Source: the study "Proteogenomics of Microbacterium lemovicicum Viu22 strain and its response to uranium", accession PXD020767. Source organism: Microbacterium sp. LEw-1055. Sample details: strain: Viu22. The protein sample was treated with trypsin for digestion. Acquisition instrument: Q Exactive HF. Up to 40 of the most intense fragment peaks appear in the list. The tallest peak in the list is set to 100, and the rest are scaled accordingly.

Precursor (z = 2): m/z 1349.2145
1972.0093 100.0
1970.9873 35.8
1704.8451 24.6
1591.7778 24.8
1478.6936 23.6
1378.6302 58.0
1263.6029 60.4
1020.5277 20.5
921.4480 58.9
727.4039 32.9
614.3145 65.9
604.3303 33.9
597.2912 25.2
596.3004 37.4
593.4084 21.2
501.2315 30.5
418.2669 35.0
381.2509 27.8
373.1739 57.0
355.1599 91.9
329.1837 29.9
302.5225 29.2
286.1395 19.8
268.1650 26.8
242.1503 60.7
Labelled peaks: 242.1503 = internal-IQ; 268.1650 = internal-PAV; 286.1395 = b3; 329.1837 = internal-SIQ; 355.1599 = b4-H2O; 373.1739 = b4; 381.2509 = internal-LPAV; 418.2669 = y4; 596.3004 = b6-H2O; 597.2912 = b6-NH3; 604.3303 = y6; 614.3145 = b6; 727.4039 = b7; 921.4480 = y9; 1020.5277 = y10; 1263.6029 = y13; 1378.6302 = y14
Putative IDs: {"IGDSIQLPAVLLVDGDAVTTDADALSK": "90%"}
Molecular formula: C117H197N29O43
Theoretical neutral mass: 2696.4120 Da
Precursor error: +0.9 ppm
Share of listed intensity explained: 72%
Bond coverage: 10 of 26
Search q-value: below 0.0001
Observed mass: 2696.414 Da
Residues whose order the peaks leave open: I1-D3, I5-Q6, P8-V13, G15-A17, T19-D21, A22-D23, A24-K27